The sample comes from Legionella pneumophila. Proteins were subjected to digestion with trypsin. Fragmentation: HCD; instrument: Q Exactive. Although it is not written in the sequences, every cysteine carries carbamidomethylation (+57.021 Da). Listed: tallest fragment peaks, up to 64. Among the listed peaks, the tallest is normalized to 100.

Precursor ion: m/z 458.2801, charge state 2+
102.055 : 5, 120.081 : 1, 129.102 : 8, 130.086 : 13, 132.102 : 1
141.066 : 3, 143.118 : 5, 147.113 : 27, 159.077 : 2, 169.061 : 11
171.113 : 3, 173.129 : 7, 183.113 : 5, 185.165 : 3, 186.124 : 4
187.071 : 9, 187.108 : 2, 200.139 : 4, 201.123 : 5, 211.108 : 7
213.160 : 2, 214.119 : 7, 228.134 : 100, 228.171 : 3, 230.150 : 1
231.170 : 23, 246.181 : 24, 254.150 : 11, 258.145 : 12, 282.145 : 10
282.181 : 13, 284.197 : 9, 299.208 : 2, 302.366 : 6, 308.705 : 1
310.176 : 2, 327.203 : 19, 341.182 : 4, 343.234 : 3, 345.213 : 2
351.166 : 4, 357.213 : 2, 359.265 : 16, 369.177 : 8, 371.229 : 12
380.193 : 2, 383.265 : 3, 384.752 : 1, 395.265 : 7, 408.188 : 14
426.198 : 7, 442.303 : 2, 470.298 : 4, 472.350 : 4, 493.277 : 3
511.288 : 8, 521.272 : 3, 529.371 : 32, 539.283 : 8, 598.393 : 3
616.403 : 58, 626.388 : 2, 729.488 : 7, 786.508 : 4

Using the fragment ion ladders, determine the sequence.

For the precursor at m/z 458.2801 in charge state 2+, the neutral mass is 914.546 Da.

We read the y series from the C-terminus, starting from water plus a proton (19.018):
y1 147.113: +128.095 = K
y2 246.181: +99.068 = V
y3 359.265: +113.084 = L/I
y4 472.350: +113.085 = L/I
y5 529.371: +57.021 = G
y6 616.403: +87.032 = S
y7 729.488: +113.085 = L/I
y8 786.508: +57.020 = G
Gap from the last y ion to MH+: 129.04 = E

Peptide: EGLSGIIVK | calculated mass: 914.544 Da. Note that the steps do not separate L from I.

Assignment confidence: 99%
Fragment matches: 147.113 (y1), 246.181 (y2), 359.265 (y3), 472.350 (y4), 529.371 (y5), 616.403 (y6), 308.705 (y6++), 729.488 (y7), 786.508 (y8), 187.071 (b2), 129.102 (y1-H2O), 130.086 (y1-NH3), 228.171 (y2-H2O), 598.393 (y6-H2O), 384.752 (y8-H2O++), 169.061 (b2-H2O), 282.145 (b3-H2O), 369.177 (b4-H2O), 426.198 (b5-H2O), 539.283 (b6-H2O), 102.055 (a1), 159.077 (a2), 143.118 (internal GL-CO), 171.113 (internal GL), 173.129 (internal LS-CO), 183.113 (internal LS-H2O), 185.165 (internal IV-CO), 201.123 (internal LS), 213.160 (internal IV), 258.145 (internal GLS), 284.197 (internal GII), 371.229 (internal LSGI), 383.265 (internal GIIV)